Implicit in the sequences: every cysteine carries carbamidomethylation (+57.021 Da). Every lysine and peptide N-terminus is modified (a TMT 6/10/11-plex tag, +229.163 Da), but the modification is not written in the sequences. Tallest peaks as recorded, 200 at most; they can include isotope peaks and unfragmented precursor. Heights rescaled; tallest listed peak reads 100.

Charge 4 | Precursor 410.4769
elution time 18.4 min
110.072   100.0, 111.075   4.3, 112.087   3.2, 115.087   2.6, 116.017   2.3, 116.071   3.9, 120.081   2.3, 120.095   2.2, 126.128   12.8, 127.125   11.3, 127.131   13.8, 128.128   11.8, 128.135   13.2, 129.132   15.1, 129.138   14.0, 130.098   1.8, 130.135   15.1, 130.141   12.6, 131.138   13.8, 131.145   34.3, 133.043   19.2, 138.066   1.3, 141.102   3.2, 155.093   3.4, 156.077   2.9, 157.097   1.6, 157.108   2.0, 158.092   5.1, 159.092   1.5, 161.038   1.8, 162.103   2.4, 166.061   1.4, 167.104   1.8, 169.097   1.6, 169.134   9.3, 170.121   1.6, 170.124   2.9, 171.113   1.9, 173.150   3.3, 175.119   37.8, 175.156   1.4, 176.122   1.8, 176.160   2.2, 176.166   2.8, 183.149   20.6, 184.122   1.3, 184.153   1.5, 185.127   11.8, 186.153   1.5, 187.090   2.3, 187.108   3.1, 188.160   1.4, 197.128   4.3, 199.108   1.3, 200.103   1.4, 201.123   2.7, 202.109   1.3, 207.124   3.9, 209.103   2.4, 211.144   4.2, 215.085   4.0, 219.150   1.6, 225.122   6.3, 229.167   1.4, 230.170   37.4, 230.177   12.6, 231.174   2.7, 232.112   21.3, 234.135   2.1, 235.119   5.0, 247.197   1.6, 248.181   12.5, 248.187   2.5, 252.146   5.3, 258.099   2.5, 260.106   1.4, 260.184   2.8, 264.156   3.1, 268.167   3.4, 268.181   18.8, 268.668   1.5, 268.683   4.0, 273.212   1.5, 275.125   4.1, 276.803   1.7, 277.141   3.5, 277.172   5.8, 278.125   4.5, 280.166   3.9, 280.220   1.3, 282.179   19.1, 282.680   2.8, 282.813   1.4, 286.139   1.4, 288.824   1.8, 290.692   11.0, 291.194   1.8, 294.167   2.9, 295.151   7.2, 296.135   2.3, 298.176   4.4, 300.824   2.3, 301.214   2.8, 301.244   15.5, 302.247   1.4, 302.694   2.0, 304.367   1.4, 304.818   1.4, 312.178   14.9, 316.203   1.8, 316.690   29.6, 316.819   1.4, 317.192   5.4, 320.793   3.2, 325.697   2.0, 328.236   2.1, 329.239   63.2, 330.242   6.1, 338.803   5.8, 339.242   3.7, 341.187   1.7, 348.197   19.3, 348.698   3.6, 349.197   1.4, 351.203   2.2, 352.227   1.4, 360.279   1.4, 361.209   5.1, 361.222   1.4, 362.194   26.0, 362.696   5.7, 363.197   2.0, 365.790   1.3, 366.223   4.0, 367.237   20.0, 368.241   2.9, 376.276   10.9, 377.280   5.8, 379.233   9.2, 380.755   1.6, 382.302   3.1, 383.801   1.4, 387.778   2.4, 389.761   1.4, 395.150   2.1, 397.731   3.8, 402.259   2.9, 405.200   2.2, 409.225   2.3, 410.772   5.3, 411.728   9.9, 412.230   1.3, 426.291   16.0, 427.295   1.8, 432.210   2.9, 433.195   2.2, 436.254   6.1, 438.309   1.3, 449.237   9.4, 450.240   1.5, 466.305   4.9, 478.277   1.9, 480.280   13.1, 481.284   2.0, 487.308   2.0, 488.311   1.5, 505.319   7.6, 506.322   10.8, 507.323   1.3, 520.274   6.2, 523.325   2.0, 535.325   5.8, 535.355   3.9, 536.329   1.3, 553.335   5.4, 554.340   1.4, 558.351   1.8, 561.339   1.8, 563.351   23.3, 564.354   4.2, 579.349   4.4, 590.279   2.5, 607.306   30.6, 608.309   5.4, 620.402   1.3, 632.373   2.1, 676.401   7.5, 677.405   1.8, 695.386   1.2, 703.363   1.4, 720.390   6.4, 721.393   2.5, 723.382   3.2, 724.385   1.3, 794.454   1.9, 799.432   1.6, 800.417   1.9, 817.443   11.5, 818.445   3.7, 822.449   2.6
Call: VPHCVPISAHHR
Match probability: 99%
Lower-ranked matches: none
Precursor error: +0.6 ppm
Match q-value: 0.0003
Organism: Homo sapiens
Interpreted peaks:
110.07  H immonium
111.08  H immonium 13C
112.09  R-NH3 immonium
126.13  tag reporter
127.13  tag reporter
127.13  tag reporter
128.13  tag reporter
128.14  tag reporter
129.13  tag reporter
129.14  tag reporter
130.14  tag reporter
130.14  tag reporter
131.14  tag reporter
131.15  tag reporter
133.04  C(cam) immonium
157.11  y1-H2O
158.09  y1-NH3
169.13  VP-CO internal
175.12  y1
176.12  y1 13C
183.15  PI-CO internal
184.15  PI-CO internal 13C
197.13  VP internal
201.12  IS internal
207.12  PH-CO internal
209.10  AH internal
211.14  PI internal
225.12  y3^2
230.17  whole tag
231.17  whole tag 13C
232.11  CV-CO internal
235.12  PH internal
260.11  CV internal
275.13  HH internal
278.13  SAH-H2O internal
280.17  PIS-H2O internal
282.18  b3^2
282.68  b3^2 13C
294.17  y2-H2O
295.15  y2-NH3
296.14  SAH internal
298.18  PIS internal
301.24  a1
302.25  a1 13C
312.18  y2
329.24  b1
330.24  b1 13C
362.19  b4^2
362.70  b4^2 13C
363.20  b4^2 13C2
395.15  PHC internal
426.29  b2
427.30  b2 13C
432.21  y3-NH3
433.20  SAHH internal
449.24  y3
450.24  y3 13C
520.27  y4
535.36  a3
563.35  b3
564.35  b3 13C
590.28  y5-NH3
607.31  y5
608.31  y5 13C
695.39  a4
703.36  y6-NH3
720.39  y6
721.39  y6 13C
723.38  b4
724.39  b4 13C
794.45  a5
799.43  y7-H2O
800.42  y7-NH3
817.44  y7
818.45  y7 13C
822.45  b5

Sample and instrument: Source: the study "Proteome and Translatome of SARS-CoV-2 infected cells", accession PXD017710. The specimen is from Homo sapiens. Experimental condition: run type: fraction series; material: cells; fraction: 8. For digestion, trypsin was used. MS instrument: Q Exactive HF | fragmentation: HCD.